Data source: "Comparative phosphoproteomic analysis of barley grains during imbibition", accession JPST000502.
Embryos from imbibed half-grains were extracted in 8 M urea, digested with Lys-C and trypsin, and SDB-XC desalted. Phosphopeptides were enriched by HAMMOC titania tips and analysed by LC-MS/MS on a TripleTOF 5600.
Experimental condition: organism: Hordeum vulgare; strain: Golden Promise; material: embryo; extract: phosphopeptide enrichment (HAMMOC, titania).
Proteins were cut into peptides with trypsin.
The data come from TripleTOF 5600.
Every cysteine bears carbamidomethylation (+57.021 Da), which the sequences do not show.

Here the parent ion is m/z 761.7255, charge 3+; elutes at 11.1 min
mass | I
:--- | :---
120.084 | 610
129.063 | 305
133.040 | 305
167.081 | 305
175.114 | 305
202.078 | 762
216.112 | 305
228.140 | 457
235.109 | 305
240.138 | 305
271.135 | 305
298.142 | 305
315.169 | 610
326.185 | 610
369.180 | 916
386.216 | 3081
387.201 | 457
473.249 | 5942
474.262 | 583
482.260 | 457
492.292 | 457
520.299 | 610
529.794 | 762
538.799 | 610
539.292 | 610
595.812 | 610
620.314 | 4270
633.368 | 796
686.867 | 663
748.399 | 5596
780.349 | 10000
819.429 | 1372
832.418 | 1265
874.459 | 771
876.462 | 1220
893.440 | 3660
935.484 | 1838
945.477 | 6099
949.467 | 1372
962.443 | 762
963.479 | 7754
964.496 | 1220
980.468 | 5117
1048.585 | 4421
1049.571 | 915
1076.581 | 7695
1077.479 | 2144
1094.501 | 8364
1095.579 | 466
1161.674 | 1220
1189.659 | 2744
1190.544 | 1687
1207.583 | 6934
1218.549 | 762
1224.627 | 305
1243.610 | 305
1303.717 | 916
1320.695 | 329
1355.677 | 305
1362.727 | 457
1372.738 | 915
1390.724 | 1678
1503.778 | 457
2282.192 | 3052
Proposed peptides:
1. RLYSLDAGSIINSLCFSPNR, very high
Mass error: +3.0 ppm; Intensity explained: 82%; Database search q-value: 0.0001; Order taken from the database: R1-L5, P18-R20
Ion assignments:
internal-FS: 235.109
internal-INS: 315.169
y3: 386.216
y4: 473.249
b10-H2O 2+: 529.794
b10 2+: 538.799
y5: 620.314
b5: 633.368
b13-H2O 2+: 686.867
b6: 748.399
y6: 780.349
b7: 819.429
b15 2+: 832.418
b8: 876.462
y7: 893.440
b9-H2O: 945.477
b17 2+: 949.467
y8-H2O: 962.443
b9: 963.479
y8: 980.468
a10: 1048.585
b10: 1076.581
y9-NH3: 1077.479
y9: 1094.501
b11: 1189.659
y10-NH3: 1190.544
y10: 1207.583
b12: 1303.717
y11: 1320.695
b13-H2O: 1372.738
b13: 1390.724